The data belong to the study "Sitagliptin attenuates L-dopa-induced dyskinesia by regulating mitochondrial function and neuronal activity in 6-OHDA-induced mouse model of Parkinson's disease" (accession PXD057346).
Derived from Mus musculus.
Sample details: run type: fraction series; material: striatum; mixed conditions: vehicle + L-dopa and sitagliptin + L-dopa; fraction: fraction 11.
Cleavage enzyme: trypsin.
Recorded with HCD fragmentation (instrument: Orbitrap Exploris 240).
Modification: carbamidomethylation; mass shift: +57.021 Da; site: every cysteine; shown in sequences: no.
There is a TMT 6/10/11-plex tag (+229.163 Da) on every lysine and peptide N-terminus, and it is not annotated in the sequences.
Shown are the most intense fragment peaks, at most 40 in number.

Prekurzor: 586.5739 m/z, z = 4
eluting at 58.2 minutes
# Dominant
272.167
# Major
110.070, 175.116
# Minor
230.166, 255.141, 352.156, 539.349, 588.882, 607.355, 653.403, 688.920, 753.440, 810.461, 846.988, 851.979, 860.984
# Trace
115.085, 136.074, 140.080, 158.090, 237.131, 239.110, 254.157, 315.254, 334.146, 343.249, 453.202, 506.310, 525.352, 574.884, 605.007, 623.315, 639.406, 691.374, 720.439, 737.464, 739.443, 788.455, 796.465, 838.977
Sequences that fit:
  LYTLKVEAENTHVDPR (prob. 0.99)
Bond coverage: 13 of 15; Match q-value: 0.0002; From protein: Cadherin-10 (Cdh10, P70408); Position in protein: 343-358; Residues the ladder does not order: H12-D14
Marked peaks:
imm. H	110.070
imm. Y	136.074
y1-NH3	158.090
y1	175.116
intact tag	230.166
int. HV	237.131
int. TH	239.110
y2-H2O	254.157
y2-NH3	255.141
y2	272.167
a1	315.254
b1	343.249
int. HVD	352.156
int. THVD	453.202
b2	506.310
b5++	539.349
b6++	588.882
b3	607.355
y5	623.315
b7++	653.403
b8++	688.920
b14+++	691.374
b4	720.439
b9++	753.440
b10++	810.461
b11-H2O++	851.979
b11++	860.984